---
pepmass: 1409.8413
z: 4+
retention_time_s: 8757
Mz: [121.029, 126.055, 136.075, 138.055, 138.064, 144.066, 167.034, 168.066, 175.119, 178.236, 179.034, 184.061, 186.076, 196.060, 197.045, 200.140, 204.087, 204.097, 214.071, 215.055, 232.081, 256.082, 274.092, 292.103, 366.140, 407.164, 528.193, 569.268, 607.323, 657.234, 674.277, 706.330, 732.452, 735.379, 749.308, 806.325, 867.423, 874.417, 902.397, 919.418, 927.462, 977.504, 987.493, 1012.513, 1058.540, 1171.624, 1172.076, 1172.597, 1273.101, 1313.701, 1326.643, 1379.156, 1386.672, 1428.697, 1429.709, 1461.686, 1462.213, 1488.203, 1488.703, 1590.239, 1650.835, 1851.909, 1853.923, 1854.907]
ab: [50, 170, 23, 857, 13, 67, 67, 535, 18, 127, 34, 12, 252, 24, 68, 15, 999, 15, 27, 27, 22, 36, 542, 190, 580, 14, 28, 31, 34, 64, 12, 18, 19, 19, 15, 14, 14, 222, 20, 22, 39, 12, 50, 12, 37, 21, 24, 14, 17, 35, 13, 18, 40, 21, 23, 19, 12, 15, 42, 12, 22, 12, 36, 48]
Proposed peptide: NISDGFDGIPDNVDAALALPAHSYSGR carrying about 2864 Da of N-glycan of unsettled composition (prob. 90%)
Observed mass: 5635.336 Da
Fragment matches:
imm(Y): 136.075
oxonium HexNAc fragment: 138.055
oxonium HexNAc fragment: 144.066
oxonium HexNAc-2H2O: 168.066
y1: 175.119
oxonium HexNAc-H2O: 186.076
a2: 200.140
oxonium HexNAc: 204.087
oxonium HexHexNAc: 366.140
oxonium Hex2HexNAc: 528.193
y5: 569.268
y6: 706.330
b7: 749.308
b8: 806.325
y8: 874.417
b9-NH3: 902.397
b9: 919.418
y18(2+): 927.462
y9: 987.493
y20(2+): 1012.513
y10: 1058.540
y11: 1171.624
y23(2+): 1172.076
y25(2+): 1273.101
y13: 1313.701
Y0(2+): 1386.672
Y1(2+): 1488.203
Y1(2+)+i: 1488.703
y18: 1853.923

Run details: Biological source: Homo sapiens. Proteolysis: trypsin. These are HCD spectra acquired on Orbitrap Fusion Lumos.